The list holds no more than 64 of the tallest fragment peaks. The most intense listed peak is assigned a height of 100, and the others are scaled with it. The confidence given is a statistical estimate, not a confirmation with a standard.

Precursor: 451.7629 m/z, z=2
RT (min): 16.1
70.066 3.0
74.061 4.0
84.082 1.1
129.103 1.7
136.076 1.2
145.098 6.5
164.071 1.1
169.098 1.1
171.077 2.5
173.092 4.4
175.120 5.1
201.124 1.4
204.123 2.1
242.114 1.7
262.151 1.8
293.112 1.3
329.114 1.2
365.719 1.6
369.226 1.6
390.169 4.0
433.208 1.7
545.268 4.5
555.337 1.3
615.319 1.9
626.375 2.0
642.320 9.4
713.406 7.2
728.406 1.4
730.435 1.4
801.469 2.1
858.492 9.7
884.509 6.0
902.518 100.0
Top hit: TASAQRIR (confidence 99%)
Modifications: none | Chemical formula: C36H67N15O12 | Intensity explained: 71% | Cleavages seen: 4 of 7 | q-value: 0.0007 | From protein: Vacuolar protein sorting-associated protein 18 homolog (VPS18, Q9P253) | Taxon: Homo sapiens | Precursor neutral mass: 901.511 Da | Residues whose order the peaks leave open: S3-R6
Annotation: parent at 902.518; y6-17 at 713.406; a2 at 145.098; y1 at 175.120; b2 at 173.092; a1 at 74.061; y7 at 801.469; y5-17 at 626.375; b6 at 615.319; b3-18 at 242.114; y6(2+) at 365.719; b7 at 728.406; y6 at 730.435; y4-17 at 555.337

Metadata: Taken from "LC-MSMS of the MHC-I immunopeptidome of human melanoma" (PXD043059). The biological source of the sample is Homo sapiens. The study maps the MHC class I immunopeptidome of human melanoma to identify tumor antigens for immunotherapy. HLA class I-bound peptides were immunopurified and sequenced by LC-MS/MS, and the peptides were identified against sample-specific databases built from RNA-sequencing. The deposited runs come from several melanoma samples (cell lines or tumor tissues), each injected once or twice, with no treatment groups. Conditions of this sample: extract: MHC class I immunoprecipitated peptides. These are peptides measured without any protease digest. Run on orbitrap.